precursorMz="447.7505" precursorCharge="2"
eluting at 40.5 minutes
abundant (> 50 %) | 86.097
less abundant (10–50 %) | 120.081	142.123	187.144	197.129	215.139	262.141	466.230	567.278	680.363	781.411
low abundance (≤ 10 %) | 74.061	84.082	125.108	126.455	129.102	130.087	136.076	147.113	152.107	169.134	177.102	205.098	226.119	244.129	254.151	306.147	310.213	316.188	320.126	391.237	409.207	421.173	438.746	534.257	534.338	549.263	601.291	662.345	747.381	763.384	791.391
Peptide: LTLTGFDK (confidence 0.99)
Precursor mass error: +0.7 ppm
Matched intensity: 86%
Backbone bonds with an ion: 7 of 7
Precursor neutral mass: 893.486 Da
Fragment ions:
147.113	y1 +K
262.141	y2 +D
409.207	y3 +F
466.230	y4 +G
567.278	y5 +T
680.363	y6 +L
781.411	y7 +T
215.139	b2 +LT
129.102	y1-H2O
130.087	y1-NH3
244.129	y2-H2O
549.263	y5-H2O
662.345	y6-H2O
197.129	b2-H2O
310.213	b3-H2O
187.144	a2
438.746	precursor-H2O^2
177.102	int GF-CO
205.098	int GF
306.147	int TGF
316.188	int TLT
320.126	int GFD
421.173	int TGFD
74.061	imm T
84.082	imm K-NH3
86.097	imm L/I
120.081	imm F

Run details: The sample was taken from Sordaria macrospora. Conditions of this sample: strain: R19027 (wild type); genotype: wild type; genome: PRJNA391581; material: mycelium; time: 7 days; medium: BMM liquid medium; method: trypsin digestion, pH 8. Proteolytic enzyme: trypsin.